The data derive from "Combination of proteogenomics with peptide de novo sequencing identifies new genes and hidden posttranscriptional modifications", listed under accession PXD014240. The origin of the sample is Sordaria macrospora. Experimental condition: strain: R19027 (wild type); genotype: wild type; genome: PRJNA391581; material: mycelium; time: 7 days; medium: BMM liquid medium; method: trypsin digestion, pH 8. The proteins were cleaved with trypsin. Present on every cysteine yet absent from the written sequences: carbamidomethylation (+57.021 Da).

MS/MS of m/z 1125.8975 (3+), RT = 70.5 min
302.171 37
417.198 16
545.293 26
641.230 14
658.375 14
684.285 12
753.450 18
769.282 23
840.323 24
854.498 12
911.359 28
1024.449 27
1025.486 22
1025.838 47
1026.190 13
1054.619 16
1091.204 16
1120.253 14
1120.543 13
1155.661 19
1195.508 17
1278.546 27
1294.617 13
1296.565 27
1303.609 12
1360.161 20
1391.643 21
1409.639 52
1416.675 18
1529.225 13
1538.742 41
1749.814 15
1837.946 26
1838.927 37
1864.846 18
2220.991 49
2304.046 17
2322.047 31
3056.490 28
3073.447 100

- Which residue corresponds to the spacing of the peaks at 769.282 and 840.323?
  The spacing of 71.041 matches alanine (A), whose residue mass is 71.037.

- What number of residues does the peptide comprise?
  The peptide is 31 residues long.

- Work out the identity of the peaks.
  - y3, 302.171
- y4, 417.198
- y5, 545.293
- y6, 658.375
- y10, 1054.619
- y11, 1155.661
- y17, 1838.927
- b5, 641.230
- b6, 769.282
- b7, 840.323
- b8, 911.359
- b9, 1024.449
- b11, 1195.508
- b12, 1296.565
- b13, 1409.639
- b16, 1749.814
- b17, 1864.846
- b20, 2220.991
- b21, 2322.047
- y7-H2O, 753.450
- b12-H2O, 1278.546
- b13-H2O, 1391.643
- b21-H2O, 2304.046
- b24-NH3++, 1294.617
- b28-H2O, 3056.490
- b28-NH3++, 1529.225
- int(PDDLQD), 684.285

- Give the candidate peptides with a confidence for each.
  WSDDHQAALGNTLKPDDLQDTPSVLLKDPVS, probability 0.98

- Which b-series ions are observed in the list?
  b5, b6, b7, b8, b9, b11, b12, b13, b16, b17, b20 and b21.

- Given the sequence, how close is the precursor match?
  m/z (calc) = 1125.8950; error = +2.3 ppm.

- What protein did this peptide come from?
  Uncharacterized protein (SMACR_03187, A0A8S9A2G1), residues 77 to 107.

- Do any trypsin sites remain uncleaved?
  Missed cleavage count: 1; located after K27.